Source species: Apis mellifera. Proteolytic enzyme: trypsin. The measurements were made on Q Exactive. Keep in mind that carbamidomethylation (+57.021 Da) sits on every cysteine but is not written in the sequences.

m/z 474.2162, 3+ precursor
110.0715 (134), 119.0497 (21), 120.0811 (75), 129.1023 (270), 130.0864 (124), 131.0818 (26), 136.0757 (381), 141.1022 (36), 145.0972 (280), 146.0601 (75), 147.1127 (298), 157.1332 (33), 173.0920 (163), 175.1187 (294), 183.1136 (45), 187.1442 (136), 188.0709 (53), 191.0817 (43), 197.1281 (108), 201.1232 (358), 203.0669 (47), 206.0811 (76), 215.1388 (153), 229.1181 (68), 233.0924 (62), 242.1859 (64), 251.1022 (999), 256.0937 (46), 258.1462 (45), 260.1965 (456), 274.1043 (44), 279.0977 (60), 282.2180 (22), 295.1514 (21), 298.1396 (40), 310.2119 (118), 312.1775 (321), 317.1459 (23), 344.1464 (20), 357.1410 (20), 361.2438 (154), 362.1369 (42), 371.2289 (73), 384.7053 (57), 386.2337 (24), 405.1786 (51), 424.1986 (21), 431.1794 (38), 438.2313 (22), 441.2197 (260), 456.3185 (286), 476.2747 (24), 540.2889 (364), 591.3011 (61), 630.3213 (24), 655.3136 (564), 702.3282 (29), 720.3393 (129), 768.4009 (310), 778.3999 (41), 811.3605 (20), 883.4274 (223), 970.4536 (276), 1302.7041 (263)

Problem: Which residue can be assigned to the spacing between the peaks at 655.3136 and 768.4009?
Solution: It works out to 113.0873, which fits leucine or isoleucine (L/I) (residue mass 113.0841).

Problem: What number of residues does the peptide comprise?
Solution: Length: 12 residues.

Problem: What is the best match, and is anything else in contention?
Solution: DYTASDLDVEHR
Chance of being right: 0.99
Other contenders: none in contention

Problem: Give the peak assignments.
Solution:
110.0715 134 Imm-H
119.0497 21 ?
120.0811 75 ?
129.1023 270 ?
130.0864 124 ?
131.0818 26 ?
136.0757 381 Imm-Y
141.1022 36 ?
145.0972 280 TA-CO internal
146.0601 75 ?
147.1127 298 ?
157.1332 33 ?
173.0920 163 TA internal
175.1187 294 y1
183.1136 45 ?
187.1442 136 ?
188.0709 53 ?
191.0817 43 ?
197.1281 108 ?
201.1232 358 DL-CO internal
203.0669 47 SD internal
206.0811 76 ?
215.1388 153 ?
229.1181 68 DL internal
233.0924 62 ?
242.1859 64 ?
251.1022 999 a2
256.0937 46 ASD-H2O internal
258.1462 45 ?
260.1965 456 ?
274.1043 44 ASD internal
279.0977 60 b2
282.2180 22 ?
295.1514 21 y2-NH3
298.1396 40 ?
310.2119 118 ?
312.1775 321 y2
317.1459 23 ?
344.1464 20 DLD internal
357.1410 20 ?
361.2438 154 ?
362.1369 42 b3-H2O
371.2289 73 ?
384.7053 57 y6(2+)
386.2337 24 ?
405.1786 51 ?
424.1986 21 ?
431.1794 38 SDLD internal
438.2313 22 ?
441.2197 260 y3
456.3185 286 ?
476.2747 24 ?
540.2889 364 y4
591.3011 61 ?
630.3213 24 ?
655.3136 564 y5
702.3282 29 ?
720.3393 129 ?
768.4009 310 y6
778.3999 41 ?
811.3605 20 ?
883.4274 223 y7
970.4536 276 y8
1302.7041 263 ?

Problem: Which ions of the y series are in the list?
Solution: y1, y2, y3, y4, y5, y6, y7 and y8.

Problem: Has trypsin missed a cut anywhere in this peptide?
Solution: None.

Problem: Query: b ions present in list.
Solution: b2.